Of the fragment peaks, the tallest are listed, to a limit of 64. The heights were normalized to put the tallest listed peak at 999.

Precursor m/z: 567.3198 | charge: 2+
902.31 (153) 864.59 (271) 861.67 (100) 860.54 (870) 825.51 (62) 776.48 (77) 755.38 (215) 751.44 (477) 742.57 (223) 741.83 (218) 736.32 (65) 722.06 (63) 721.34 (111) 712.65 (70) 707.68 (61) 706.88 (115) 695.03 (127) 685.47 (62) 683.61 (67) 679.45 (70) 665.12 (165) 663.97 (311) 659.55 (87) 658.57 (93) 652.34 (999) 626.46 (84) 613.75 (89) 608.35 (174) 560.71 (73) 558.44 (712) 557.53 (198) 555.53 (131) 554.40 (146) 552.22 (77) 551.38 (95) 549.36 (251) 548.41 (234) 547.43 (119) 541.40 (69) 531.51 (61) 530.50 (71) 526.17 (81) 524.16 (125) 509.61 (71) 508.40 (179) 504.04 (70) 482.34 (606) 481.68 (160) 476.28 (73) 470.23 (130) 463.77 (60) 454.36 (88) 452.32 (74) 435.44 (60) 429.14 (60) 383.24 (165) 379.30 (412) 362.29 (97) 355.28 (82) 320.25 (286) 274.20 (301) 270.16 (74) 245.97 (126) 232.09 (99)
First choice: GIVLVSGEFGR [99%]
Modifications: none
Monoisotopic mass: 1132.6241 Da
Mass error: +0.9 ppm
Matched intensity: 43%
Bonds covered: 6 of 10
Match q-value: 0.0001
Measured neutral mass: 1132.625 Da
Marked peaks:
902.31 (153)(unknown) 864.59 (271)(y8) 861.67 (100)(unknown) 860.54 (870)(unknown) 825.51 (62)(unknown) 776.48 (77)(unknown) 755.38 (215)(b8) 751.44 (477)(y7) 742.57 (223)(unknown) 741.83 (218)(unknown) 736.32 (65)(unknown) 722.06 (63)(unknown) 721.34 (111)(unknown) 712.65 (70)(unknown) 707.68 (61)(unknown) 706.88 (115)(unknown) 695.03 (127)(unknown) 685.47 (62)(unknown) 683.61 (67)(unknown) 679.45 (70)(unknown) 665.12 (165)(unknown) 663.97 (311)(unknown) 659.55 (87)(unknown) 658.57 (93)(unknown) 652.34 (999)(y6) 626.46 (84)(b7) 613.75 (89)(unknown) 608.35 (174)(b7-H2O) 560.71 (73)(unknown) 558.44 (712)(precursor-H2O++) 557.53 (198)(unknown) 555.53 (131)(unknown) 554.40 (146)(unknown) 552.22 (77)(unknown) 551.38 (95)(b6-H2O) 549.36 (251)(unknown) 548.41 (234)(unknown) 547.43 (119)(unknown) 541.40 (69)(a6) 531.51 (61)(unknown) 530.50 (71)(unknown) 526.17 (81)(unknown) 524.16 (125)(unknown) 509.61 (71)(unknown) 508.40 (179)(y4) 504.04 (70)(unknown) 482.34 (606)(b5 or y9++) 481.68 (160)(unknown) 476.28 (73)(unknown) 470.23 (130)(unknown) 463.77 (60)(unknown) 454.36 (88)(unknown) 452.32 (74)(unknown) 435.44 (60)(unknown) 429.14 (60)(unknown) 383.24 (165)(b4) 379.30 (412)(y3) 362.29 (97)(y3-NH3) 355.28 (82)(a4) 320.25 (286)(unknown) 274.20 (301)(unknown) 270.16 (74)(b3) 245.97 (126)(unknown) 232.09 (99)(y2)

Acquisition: Organisms in this study: Bathymodiolus thermophilus and Bathymodiolus azoricus. The sample: material: gill tissue. The protease used was trypsin. Fragment tolerance: 0.5 m/z.